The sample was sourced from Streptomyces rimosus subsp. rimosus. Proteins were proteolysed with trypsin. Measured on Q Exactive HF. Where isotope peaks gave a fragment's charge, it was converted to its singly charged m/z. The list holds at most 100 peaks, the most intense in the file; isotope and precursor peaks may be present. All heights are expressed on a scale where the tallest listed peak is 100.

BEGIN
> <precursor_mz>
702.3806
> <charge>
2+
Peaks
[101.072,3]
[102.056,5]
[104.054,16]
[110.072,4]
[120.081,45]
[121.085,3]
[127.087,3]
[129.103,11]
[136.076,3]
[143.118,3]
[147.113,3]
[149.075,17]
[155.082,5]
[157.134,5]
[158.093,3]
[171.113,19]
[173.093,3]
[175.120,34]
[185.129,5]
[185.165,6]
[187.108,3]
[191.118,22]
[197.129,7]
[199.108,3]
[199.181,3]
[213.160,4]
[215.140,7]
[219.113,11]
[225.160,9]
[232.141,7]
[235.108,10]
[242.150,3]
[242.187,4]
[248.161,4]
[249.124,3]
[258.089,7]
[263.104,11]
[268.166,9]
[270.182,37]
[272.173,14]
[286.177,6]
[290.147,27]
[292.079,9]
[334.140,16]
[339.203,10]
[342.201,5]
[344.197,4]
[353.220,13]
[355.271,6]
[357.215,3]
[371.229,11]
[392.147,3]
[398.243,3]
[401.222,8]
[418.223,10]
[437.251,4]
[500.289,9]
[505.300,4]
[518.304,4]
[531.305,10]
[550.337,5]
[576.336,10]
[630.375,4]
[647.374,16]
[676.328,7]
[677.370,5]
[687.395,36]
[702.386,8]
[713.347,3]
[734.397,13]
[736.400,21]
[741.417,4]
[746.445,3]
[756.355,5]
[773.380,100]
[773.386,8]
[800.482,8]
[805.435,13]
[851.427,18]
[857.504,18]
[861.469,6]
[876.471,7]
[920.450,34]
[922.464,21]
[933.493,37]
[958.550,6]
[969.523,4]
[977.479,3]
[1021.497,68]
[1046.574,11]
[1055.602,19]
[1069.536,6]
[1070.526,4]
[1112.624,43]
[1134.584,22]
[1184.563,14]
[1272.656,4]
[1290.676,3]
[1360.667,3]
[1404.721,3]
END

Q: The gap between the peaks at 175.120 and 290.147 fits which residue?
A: The spacing of 115.027 matches aspartate (D), whose residue mass is 115.027.

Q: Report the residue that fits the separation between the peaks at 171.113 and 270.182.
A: Peak-to-peak difference 99.069; matches valine (V), residue mass 99.068.

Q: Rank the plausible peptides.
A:
1. IGVITFPGTLDDR (confidence 0.99)

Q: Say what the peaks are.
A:
* 773.380 = y7
* 1021.497 = y9
* 120.081 = imm. F
* 270.182 = b3
* 920.450 = y8
* 175.120 = y1
* 290.147 = y2
* 1134.584 = y10
* 171.113 = b2
* 371.229 = int GVIT
* 702.386 = prec++
* 676.328 = y6
* 756.355 = y7-NH3
* 242.187 = a3
* 1272.656 = y12-H2O
* 1290.676 = y12
* 143.118 = a2
* 121.085 = imm. F isotope
* 158.093 = y1-NH3

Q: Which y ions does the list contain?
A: y1, y2, y6, y7, y8, y9, y10 and y12.

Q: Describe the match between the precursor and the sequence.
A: The deviation from the calculated m/z of 702.3801 is +0.7 ppm.

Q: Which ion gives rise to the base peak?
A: The peak at m/z 773.380 is assigned to y7, which represents the last 7 residues (PGTLDDR), charge 1+.